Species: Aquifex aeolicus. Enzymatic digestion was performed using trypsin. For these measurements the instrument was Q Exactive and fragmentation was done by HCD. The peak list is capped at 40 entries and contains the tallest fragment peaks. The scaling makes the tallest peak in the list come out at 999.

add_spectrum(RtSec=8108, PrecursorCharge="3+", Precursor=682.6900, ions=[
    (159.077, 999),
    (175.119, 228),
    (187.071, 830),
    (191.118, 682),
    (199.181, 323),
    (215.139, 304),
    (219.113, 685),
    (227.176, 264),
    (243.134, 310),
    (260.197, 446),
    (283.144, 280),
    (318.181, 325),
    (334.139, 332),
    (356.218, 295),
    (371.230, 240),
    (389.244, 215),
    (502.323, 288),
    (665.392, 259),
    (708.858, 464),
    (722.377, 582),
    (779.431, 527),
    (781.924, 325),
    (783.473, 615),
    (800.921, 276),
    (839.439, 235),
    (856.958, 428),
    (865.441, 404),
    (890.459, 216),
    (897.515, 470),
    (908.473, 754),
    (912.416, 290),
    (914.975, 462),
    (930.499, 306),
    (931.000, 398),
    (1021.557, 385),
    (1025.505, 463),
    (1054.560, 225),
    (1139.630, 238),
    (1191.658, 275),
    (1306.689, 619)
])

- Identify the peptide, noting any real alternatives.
  GEFAVVHN(+0.98)GIIENYLELK (prob. 99%)

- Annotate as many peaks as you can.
  159.077 a2+, 187.071 b2+, 191.118 internal FA-CO, 199.181 internal II-CO, 215.139 internal IE-CO, 219.113 internal FA, 227.176 internal II, 243.134 internal IE, 260.197 y2+, 318.181 internal FAV, 334.139 b3+, 356.218 internal IIE, 371.230 y3-H2O+, 389.244 y3+, 502.323 y4+, 665.392 y5+, 722.377 y12++, 779.431 y6+, 856.958 y15++, 890.459 y7-H2O+, 908.473 y7+, 912.416 b9+, 930.499 y16++, 931.000 y16++ 13C, 1021.557 y8+, 1025.505 b10+, 1191.658 y10+, 1306.689 y11+

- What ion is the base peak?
  m/z 159.077 is assigned as a2+, that is, the first 2 residues (GE), charge 1+, minus CO.

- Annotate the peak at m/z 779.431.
  Ion y6+ is the peak at m/z 779.431: the last 6 residues (NYLELK), charge 1+.